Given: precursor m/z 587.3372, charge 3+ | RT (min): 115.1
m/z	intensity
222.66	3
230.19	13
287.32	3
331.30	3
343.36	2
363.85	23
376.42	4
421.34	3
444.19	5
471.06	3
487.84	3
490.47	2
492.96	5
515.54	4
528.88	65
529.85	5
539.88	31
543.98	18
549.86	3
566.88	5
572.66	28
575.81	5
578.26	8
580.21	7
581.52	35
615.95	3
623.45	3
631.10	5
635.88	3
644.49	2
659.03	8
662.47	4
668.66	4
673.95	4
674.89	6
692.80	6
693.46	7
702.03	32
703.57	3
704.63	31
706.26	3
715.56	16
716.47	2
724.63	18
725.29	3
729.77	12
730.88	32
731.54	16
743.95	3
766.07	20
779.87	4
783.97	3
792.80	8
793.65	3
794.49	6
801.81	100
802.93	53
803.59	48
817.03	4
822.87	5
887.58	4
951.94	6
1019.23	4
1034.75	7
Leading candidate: (+229.16)-TLAFASVDLTNK(+229.16) with a sodium ion in place of a proton (+21.982 Da); the site is not settled [0.90]
Ion assignments:
528.88  b8²⁺
581.52  p-H2O³⁺
704.63  y4
715.56  y11²⁺
659.03  y10²⁺
444.19  b2
515.54  b3
662.47  b4
376.42  y1
549.86  y8²⁺
331.30  b1
635.88  b10²⁺
623.45  y9²⁺
644.49  b4-H2O

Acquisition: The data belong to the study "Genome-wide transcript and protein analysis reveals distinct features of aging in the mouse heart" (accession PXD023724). Species sampled: Mus musculus. Experimental condition: strain: Diversity Outbred; material: heart; mixed in run: 10 mice of ages 6, 12 and 18 months, both sexes. Digestion was done with trypsin. Fragment spectra were generated by CID and measured on Orbitrap Fusion. Fragments were measured at unit resolution, so match them within 0.5 m/z.